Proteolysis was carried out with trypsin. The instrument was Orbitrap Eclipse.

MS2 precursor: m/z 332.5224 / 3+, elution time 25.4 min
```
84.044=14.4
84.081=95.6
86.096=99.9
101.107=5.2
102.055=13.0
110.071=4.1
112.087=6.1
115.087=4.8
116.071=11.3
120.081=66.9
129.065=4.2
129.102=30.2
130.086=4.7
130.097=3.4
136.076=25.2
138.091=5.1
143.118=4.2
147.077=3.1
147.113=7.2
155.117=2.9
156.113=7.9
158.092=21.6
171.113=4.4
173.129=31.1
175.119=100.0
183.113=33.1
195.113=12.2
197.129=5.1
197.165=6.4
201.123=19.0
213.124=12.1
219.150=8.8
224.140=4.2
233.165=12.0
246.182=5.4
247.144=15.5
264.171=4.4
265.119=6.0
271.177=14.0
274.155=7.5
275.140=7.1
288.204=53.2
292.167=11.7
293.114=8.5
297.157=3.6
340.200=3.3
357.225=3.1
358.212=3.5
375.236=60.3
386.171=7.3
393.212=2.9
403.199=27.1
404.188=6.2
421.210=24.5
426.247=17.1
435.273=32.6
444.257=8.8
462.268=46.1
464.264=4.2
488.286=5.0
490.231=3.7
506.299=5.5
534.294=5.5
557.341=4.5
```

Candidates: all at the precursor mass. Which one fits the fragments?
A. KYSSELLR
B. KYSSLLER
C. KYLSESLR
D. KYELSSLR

Candidate D.

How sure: confident, 99%
Fragment assignments:
Imm-E-18 84.044
Imm-K-17 84.081
Imm-L/I 86.096
a1 101.107
Imm-E 102.055
Imm-R-17 112.087
Imm-Y 136.076
y1-17 158.092
int(LS-28) 173.129
y1 175.119
int(LS-18) 183.113
int(LS) 201.123
a2 264.171
int(YE-28) 265.119
y2-17 271.177
b2-18 274.155
b2-17 275.140
y2 288.204
b2 292.167
int(YE) 293.114
y3-18 357.225
y3-17 358.212
y3 375.236
a3 393.212
b3-18 403.199
b3-17 404.188
b3 421.210
y4-18 444.257
y4 462.268
a4 506.299
b4 534.294
y5-18 557.341